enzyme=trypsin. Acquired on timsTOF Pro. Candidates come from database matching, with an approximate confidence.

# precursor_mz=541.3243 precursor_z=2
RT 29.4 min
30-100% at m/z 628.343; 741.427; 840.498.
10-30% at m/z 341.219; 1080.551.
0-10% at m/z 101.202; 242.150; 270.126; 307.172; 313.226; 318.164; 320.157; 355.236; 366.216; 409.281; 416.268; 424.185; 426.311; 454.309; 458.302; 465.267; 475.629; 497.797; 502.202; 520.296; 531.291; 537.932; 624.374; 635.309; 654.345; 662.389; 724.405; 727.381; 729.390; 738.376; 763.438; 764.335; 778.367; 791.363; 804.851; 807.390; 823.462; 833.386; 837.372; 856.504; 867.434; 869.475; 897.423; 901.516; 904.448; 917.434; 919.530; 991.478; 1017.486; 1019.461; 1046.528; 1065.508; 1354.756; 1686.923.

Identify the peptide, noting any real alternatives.
- AGIVIPDLQR, probability 0.98

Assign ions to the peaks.
242.150 -> b3+, 313.226 -> a4+, 341.219 -> b4+, 416.268 -> y3+, 426.311 -> a5+, 454.309 -> b5+, 531.291 -> y4+, 628.343 -> y5+, 724.405 -> y6-NH3+, 741.427 -> y6+, 823.462 -> y7-NH3+, 840.498 -> y7+

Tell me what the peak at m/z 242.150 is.
m/z 242.150 is identified as b3+, representing the first 3 residues (AGI), charge 1+.

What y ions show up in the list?
y3, y4, y5, y6 and y7.

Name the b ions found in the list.
b3, b4 and b5.

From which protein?
Amino acid transporter transmembrane domain-containing protein (L914_08008, W2GX66), residues 216 to 225 (not unique: other genes encoding it, 16).